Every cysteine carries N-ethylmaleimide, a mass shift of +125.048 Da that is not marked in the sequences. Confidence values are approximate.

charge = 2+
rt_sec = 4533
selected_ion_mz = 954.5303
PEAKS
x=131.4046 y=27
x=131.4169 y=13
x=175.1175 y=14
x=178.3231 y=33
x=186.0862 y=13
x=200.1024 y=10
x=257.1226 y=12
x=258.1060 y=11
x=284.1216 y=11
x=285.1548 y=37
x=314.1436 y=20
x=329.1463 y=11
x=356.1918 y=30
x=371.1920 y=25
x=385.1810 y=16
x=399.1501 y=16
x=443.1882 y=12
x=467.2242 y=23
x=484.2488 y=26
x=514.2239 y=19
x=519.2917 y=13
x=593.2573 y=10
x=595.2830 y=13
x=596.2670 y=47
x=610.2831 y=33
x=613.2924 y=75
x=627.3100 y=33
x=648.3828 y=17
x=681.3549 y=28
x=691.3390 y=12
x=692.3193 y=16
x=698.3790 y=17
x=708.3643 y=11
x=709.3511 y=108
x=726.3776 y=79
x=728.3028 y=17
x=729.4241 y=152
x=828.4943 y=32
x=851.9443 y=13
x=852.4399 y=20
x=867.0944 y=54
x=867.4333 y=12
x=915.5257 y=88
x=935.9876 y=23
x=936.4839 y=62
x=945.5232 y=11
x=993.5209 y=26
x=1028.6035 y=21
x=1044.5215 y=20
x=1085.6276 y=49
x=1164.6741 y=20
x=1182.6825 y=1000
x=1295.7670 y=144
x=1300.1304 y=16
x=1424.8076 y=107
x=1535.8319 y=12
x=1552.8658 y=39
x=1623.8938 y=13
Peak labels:
m/z 175.1175: y1 +R
m/z 519.2917: y5
m/z 729.4241: y7 +PL
m/z 828.4943: y8 +V
m/z 915.5257: y9 +S
m/z 1028.6035: y10 +L
m/z 1085.6276: y11 +G
m/z 1182.6825: y12 +P
m/z 1295.7670: y13 +L
m/z 648.3828: y13(2+)
m/z 1424.8076: y14 +E
m/z 1552.8658: y15 +Q
m/z 1623.8938: y16 +A
m/z 285.1548: b3 +VAN
m/z 356.1918: b4 +A
m/z 484.2488: b5 +Q
m/z 613.2924: b6 +E
m/z 726.3776: b7 +L
m/z 993.5209: b10 +PGL
m/z 1164.6741: y12-18
m/z 1535.8319: y15-17
m/z 467.2242: b5-17
m/z 595.2830: b6-18
m/z 596.2670: b6-17
m/z 708.3643: b7-18
m/z 709.3511: b7-17
m/z 698.3790: a7
m/z 945.5232: precursor-18(2+)
m/z 186.0862: int AN
m/z 200.1024: int AQ
m/z 257.1226: int ANA
m/z 258.1060: int QE
m/z 314.1436: int NAQ
m/z 329.1463: int AQE
m/z 371.1920: int QEL
m/z 385.1810: int ANAQ
m/z 443.1882: int NAQE
Best hit: VANAQELPGLSVPLSSVAR
Posterior probability: 0.99
Modifications: none
Monoisotopic mass: 1907.0476 Da
Bond coverage: 12 of 18
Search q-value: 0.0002

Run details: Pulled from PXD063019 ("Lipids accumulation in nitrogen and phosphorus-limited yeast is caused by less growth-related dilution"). Species listed for the study: Yarrowia lipolytica and Rhodotorula toruloides. Sample conditions: strain: IFO0880; material: cells; method: label-free data-dependent acquisition, Orbitrap Fusion Lumos. The protease here was trypsin. The method of fragmentation was HCD.